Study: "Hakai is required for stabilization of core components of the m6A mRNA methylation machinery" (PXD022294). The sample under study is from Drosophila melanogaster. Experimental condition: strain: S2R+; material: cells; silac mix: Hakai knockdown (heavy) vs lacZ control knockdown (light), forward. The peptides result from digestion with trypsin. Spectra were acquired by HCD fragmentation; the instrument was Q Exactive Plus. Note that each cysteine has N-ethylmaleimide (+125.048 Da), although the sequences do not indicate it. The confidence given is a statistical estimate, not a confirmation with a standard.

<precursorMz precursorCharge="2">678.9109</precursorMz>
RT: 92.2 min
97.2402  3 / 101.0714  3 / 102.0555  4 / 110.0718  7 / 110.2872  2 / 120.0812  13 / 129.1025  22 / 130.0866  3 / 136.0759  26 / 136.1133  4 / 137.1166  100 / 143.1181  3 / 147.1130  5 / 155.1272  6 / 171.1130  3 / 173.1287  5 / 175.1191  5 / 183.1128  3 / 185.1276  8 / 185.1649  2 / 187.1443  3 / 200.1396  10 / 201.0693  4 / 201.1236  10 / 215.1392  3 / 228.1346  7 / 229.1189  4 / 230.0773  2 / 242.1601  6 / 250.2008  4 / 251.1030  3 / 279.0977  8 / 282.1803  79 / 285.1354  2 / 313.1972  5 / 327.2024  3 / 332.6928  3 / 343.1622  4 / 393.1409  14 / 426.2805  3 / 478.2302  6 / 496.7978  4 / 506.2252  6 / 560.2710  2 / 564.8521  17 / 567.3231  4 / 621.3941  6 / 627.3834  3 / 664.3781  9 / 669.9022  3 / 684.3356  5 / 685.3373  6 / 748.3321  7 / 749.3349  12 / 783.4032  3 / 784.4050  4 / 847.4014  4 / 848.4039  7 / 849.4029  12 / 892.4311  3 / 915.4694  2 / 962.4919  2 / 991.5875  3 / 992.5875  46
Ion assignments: [(155.1272, "y1 +K[+8.0142]"), (242.1601, "y2 +S"), (313.1972, "y3 +A"), (426.2805, "y4 +L"), (992.5875, "y9"), (496.7978, "y9^2+"), (564.8521, "y10^2+ +K[+8.0142]"), (621.3941, "y11^2+ +L"), (229.1189, "b2 +DL"), (137.1166, "y1-H2O"), (201.1236, "a2"), (669.9022, "precursor-H2O^2+"), (102.0555, "imm. E")]
Top hit: DLK[+8.0142]PENLLLASK[+8.0142] [almost certain]
Modifications: a heavy SILAC label on K3 and a heavy SILAC label on K12; Chemical formula: C48[13C]12H105N11[15N]4O19; Monoisotopic mass: 1355.7995 Da; Matched intensity: 37%; Bonds covered: 7 of 11; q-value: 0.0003